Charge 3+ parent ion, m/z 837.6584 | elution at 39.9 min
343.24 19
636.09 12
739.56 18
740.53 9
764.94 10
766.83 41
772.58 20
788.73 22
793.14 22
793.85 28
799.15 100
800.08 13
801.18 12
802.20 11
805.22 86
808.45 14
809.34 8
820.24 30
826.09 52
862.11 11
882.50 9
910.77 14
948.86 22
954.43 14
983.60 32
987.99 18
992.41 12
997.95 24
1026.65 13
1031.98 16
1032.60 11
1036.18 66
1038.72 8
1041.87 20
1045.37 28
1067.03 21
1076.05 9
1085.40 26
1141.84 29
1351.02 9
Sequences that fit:
1) NDLSSSSGS(+79.97)LNLSHGS(+79.97)SS(+79.97)LEHR - 15%
2) NDLSSSSGS(+79.97)LNLSHGS(+79.97)S(+79.97)SLEHR - 15%
3) NDLSSSSGS(+79.97)LNLSHGSS(+79.97)S(+79.97)LEHR - 15%
4) NDLSSSSGS(+79.97)LNLS(+79.97)HGSSS(+79.97)LEHR - 15%
The site of the modification is ambiguous.
Neutral mass: 2509.953 Da
Labelled peaks under the best match:
mz,ion
343.24,b3
799.15,y13(2+)
805.22,precursor-98(3+)
808.45,y6
809.34,y6+i
862.11,y15-98(2+)
882.50,y14(2+)
910.77,y15(2+)
948.86,y17-98(2+)
954.43,y16(2+)
992.41,y18-98(2+)
997.95,y17(2+)
1032.60,y8 or y18-18(2+)
1036.18,b19(2+)
1041.87,y18(2+)
1076.05,y19-18(2+)
1085.40,y19(2+)
1141.84,y20(2+)

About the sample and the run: The sample material stems from Mus musculus. Conditions of this sample: run type: fraction series; material: testis; extract: phosphopeptides, SCX-IMAC enrichment; fraction: 5. Protease: trypsin. Mass spectrometer: LTQ Orbitrap. Fragmentation method: CID. MS2 resolution: low (0.5 m/z tolerance).